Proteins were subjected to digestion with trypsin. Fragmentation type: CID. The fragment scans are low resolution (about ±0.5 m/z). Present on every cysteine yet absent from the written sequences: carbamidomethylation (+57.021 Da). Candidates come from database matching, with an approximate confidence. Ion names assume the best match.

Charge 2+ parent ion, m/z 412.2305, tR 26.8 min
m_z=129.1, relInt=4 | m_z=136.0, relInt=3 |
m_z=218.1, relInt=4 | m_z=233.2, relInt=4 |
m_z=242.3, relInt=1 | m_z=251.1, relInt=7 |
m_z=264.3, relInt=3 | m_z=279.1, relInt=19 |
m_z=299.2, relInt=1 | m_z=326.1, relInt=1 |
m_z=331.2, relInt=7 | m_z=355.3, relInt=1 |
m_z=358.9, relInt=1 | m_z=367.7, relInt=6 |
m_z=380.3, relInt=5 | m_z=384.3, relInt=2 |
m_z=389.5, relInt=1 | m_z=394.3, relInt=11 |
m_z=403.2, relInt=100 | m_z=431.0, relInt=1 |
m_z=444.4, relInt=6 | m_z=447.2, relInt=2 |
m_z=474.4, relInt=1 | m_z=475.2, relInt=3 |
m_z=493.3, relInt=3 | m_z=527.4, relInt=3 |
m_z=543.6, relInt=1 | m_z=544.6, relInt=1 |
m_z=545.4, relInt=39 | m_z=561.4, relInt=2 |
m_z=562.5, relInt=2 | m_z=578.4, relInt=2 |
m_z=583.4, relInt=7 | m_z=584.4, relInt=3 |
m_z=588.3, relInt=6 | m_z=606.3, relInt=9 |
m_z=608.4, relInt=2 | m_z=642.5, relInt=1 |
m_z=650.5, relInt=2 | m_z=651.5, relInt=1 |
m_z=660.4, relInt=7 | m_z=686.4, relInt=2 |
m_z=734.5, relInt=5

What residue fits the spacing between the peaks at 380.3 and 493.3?
The interval measures 113.0 and matches leucine or isoleucine (L/I), residue mass 113.1.

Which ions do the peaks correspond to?
- 218.1: y(2)
- 331.2: y(3)
- 444.4: y(4)
- 545.4: y(5)
- 279.1: b(2)
- 380.3: b(3)
- 493.3: b(4)
- 606.3: b(5)
- 129.1: y(1)-H2O
- 527.4: y(5)-H2O
- 475.2: b(4)-H2O
- 588.3: b(5)-H2O
- 251.1: a(2)
- 578.4: a(5)
- 403.2: prec-H2O++
- 136.0: immonium Y

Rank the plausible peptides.
  DYTILAK [strong, 95%]

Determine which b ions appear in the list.
b2, b3, b4 and b5.